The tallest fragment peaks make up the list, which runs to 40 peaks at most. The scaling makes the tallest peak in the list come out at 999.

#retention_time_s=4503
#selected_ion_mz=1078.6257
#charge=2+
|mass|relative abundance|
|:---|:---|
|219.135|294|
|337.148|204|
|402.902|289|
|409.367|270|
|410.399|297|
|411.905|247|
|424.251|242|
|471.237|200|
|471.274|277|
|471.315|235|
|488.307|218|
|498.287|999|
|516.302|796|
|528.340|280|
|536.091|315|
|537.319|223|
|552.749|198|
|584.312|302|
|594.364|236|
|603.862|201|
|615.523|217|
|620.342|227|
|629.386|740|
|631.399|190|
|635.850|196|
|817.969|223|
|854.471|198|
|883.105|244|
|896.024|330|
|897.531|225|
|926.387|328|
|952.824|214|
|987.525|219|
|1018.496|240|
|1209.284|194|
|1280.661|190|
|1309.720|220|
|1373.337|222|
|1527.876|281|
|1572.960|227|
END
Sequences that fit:
  STLTLIPLLGVHEVVFAFVT [0.55]
  something else [0.45]
Peaks accounted for: 219.14 y2+, 488.31 a5+, 498.29 b5-H2O+, 516.30 b5+, 584.31 y5+, 629.39 b6+, 896.02 b17++, 1527.88 y14+, 1572.96 b15+

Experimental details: The sample originates from Homo sapiens. Recorded for this sample: strain: FreeStyle 293-F; material: cells; treatment: vehicle (DMSO); time: 10 min. Peptides were generated by digestion with trypsin.